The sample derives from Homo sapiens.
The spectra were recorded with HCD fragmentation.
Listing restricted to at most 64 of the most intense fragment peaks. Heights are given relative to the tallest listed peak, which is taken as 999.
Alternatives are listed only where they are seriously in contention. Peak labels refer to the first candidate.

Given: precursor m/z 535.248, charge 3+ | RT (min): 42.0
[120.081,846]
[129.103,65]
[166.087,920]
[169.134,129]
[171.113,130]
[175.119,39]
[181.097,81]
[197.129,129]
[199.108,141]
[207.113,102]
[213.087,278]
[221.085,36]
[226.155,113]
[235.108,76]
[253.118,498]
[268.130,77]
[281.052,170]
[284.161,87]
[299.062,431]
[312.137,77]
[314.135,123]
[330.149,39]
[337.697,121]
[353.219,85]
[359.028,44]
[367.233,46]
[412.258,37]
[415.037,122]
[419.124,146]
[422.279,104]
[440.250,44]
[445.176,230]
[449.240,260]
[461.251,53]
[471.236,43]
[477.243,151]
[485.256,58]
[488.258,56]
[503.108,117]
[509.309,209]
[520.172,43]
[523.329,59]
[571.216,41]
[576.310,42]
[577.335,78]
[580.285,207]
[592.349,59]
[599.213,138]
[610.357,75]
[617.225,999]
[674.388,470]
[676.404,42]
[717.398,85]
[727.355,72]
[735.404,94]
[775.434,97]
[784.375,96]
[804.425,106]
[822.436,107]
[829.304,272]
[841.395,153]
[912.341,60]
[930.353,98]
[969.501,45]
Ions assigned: 166.087 y1, 253.118 y2, 449.240 y4, 577.335 y5, 674.388 y6, 337.697 y6^2+, 775.434 y7, 580.285 y11^2+, 199.108 b2, 330.149 b3, 445.176 b4, 617.225 b6, 829.304 b8, 930.353 b9, 235.108 y2-18, 969.501 y9-18, 485.256 y9-18^2+, 181.097 b2-18, 312.137 b3-18, 599.213 b6-18, 912.341 b9-18, 171.113 a2, 169.134 int. PV-28, 197.129 int. PV, 213.087 int. DP, 226.155 int. PK, 284.161 int. PVS, 314.135 int. PDT, 412.258 int. KPVS, 419.124 int. MDGD, 422.279 int. PKPV, 509.309 int. PKPVS, 120.081 immonium F
Hits:
* PTMDGDPDTPKPVSF | very high
Modifications: none
Calculated monoisotopic mass: 1602.7236 Da
Taxon: Homo sapiens